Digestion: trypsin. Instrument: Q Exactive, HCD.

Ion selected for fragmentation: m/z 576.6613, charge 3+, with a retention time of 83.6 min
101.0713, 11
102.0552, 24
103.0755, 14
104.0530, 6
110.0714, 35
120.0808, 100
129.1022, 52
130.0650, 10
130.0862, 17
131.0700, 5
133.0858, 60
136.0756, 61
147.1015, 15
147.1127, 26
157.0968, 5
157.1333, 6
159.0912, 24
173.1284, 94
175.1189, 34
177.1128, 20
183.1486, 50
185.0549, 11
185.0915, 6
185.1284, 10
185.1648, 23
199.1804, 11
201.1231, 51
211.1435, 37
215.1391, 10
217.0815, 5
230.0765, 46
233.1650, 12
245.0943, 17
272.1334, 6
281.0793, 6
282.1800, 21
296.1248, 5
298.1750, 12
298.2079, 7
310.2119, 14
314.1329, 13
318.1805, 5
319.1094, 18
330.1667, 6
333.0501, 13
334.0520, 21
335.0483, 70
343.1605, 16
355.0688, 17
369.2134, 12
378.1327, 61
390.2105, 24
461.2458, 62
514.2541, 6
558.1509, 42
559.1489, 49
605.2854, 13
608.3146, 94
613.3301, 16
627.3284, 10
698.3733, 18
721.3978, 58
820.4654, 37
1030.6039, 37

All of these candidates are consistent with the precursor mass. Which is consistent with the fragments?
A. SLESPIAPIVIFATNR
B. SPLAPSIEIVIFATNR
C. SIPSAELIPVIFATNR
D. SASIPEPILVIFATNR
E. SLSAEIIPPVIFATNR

Result: A, SLESPIAPIVIFATNR. The number of matched b and y ions is 12 for A, 9 for B, 10 for C, 6 for D and 7 for E.

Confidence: 99%
Explained peaks: 120.0808: imm. F, 173.1284: a2, 608.3146: y5, 461.2458: y4, 721.3978: y6, 201.1231: b2, 820.4654: y7, 1030.6039: y9, 175.1189: y1, 102.0552: imm. E, 390.2105: y3, 282.1800: internal PIA, 698.3733: b7, 310.2119: internal PIV, 314.1329: internal ESP, 369.2134: internal SPIA, 298.1750: internal SPI, 627.3284: b6, 272.1334: y2-NH3, 330.1667: b3, 514.2541: b5, 296.1248: internal ESP-H2O